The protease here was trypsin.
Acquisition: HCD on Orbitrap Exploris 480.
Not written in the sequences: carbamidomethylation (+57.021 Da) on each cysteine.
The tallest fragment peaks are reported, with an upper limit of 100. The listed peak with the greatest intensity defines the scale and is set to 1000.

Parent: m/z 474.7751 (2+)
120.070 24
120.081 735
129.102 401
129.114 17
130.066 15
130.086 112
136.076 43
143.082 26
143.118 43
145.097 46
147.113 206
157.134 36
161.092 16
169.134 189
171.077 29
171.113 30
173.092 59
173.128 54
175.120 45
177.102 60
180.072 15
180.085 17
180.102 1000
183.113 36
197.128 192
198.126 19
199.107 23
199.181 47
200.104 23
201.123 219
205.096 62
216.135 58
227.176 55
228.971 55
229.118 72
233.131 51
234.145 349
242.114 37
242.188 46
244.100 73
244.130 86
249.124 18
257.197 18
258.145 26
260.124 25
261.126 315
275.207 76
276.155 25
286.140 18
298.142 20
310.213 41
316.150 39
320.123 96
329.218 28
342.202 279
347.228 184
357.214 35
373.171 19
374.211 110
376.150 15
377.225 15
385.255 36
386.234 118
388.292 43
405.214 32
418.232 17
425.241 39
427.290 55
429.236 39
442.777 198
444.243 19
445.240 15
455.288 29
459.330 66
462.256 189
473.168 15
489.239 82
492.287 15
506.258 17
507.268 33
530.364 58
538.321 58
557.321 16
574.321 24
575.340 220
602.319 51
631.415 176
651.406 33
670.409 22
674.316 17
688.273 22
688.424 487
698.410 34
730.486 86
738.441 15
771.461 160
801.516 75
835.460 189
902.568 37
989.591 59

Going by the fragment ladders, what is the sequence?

The precursor at m/z 474.7751 with charge 2+ has a neutral mass of 947.536 Da.

With water plus a proton (19.018) as the starting point, the y ladder from the C-terminus reads:
y1 147.113: +128.095 = K
y2 234.145: +87.032 = S
y3 347.228: +113.083 = L/I
y4 462.256: +115.028 = D
y5 575.340: +113.084 = L/I
y6 688.424: +113.084 = L/I
y7 835.460: +147.036 = M(+15.99)
Intact peptide (MH+) less the final y ion: 113.08 = L/I

b series, N-terminal residue first, counted from a proton (1.007):
b2 261.126: +260.119 = perhaps L/I + M(+15.99), or P + Y (order unknown)
b3 374.211: +113.085 = L/I
b5 602.319: +228.108 = perhaps D + L/I, or E + V, or M + P (order unknown)
(MH+ - H2O) less the final b ion: 328.21 = residues not identified by this step

matched_peptide = LM[+15.9949]LLDISK; calculated_mass = 947.536 Da. Telling L from I takes more than these masses.

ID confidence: 0.99
What each peak is:
129.10: y1-H2O
130.09: y1-NH3
147.11: y1
197.13: b2-CH4SO
216.14: y2-H2O
233.13: a2
234.15: y2
261.13: b2
298.14: DIS-H2O internal
310.21: b3-CH4SO
316.15: DIS internal
329.22: y3-H2O
342.20: LLD internal
347.23: y3
374.21: b3
386.23: y7-CH4SO²⁺
418.23: y7²⁺
429.24: LDIS internal
442.78: prec-CH4SO²⁺
444.24: y4-H2O
455.29: LLDI internal
462.26: y4
489.24: M[+15.9949]LLD internal
538.32: b5-CH4SO
575.34: y5
602.32: b5
651.41: b6-CH4SO
670.41: y6-H2O
688.42: y6
738.44: b7-CH4SO
771.46: y7-CH4SO
835.46: y7